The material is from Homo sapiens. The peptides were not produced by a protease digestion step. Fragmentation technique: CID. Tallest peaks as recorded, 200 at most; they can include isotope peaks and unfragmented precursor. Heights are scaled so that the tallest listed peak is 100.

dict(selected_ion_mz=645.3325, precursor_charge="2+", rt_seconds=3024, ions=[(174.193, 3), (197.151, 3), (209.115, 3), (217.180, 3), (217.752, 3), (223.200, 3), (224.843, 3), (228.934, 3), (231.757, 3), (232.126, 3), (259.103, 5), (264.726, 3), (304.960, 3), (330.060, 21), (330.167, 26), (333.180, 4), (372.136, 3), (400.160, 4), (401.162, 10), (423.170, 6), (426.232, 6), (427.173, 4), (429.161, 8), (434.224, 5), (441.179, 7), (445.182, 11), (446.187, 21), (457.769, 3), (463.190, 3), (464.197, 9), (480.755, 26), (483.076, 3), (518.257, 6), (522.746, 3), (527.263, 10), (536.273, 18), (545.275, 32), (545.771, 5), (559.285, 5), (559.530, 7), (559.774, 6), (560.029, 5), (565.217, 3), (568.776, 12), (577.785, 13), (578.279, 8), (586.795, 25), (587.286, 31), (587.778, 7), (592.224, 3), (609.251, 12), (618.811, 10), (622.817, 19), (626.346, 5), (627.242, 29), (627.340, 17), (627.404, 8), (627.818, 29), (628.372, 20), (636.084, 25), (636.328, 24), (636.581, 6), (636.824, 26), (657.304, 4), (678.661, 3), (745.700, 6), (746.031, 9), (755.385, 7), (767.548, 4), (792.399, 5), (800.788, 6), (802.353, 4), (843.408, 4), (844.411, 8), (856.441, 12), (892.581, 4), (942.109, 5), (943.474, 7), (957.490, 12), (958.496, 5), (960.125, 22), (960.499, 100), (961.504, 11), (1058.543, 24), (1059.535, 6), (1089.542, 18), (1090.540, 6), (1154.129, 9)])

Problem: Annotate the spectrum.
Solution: 232.13 [y2 +NV]; 333.18 [y3 +T]; 434.22 [y4 +T]; 792.40 [y7 +KET]; 960.50 [y9 +PA]; 480.76 [y9^2]; 1089.54 [y10 +E]; 545.28 [y10^2]; 330.17 [b3 +SIE]; 626.35 [b6 +PAK]; 755.39 [b7 +E]; 856.44 [b8 +T]; 957.49 [b9 +T]; 1058.54 [b10 +T]; 586.80 [b11^2 +N]; 943.47 [y9-NH3]; 536.27 [y10-H2O^2]; 577.79 [b11-H2O^2]; 578.28 [b11-NH3^2]; 636.33 [parent-H2O^2]; 636.82 [parent-NH3^2]; 426.23 [int EPAK]; 545.77 [y10^2 13C]; 958.50 [b9 13C]; 961.50 [y9 13C]; 1090.54 [y10 13C]

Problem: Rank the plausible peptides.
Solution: {"SIEPAKETTTNV": 0.99}

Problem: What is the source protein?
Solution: Solute carrier family 2, facilitated glucose transporter member 14 (SLC2A14, Q8TDB8), residues 509 to 520 (shared; other genes: 1).

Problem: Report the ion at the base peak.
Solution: Assignment for m/z 960.499: y9, i.e. the last 9 residues (PAKETTTNV), charge 1+.

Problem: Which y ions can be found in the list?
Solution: y2, y3, y4, y7, y9 and y10.

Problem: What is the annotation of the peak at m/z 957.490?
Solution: Assignment for m/z 957.490: b9, i.e. the first 9 residues (SIEPAKETT), charge 1+.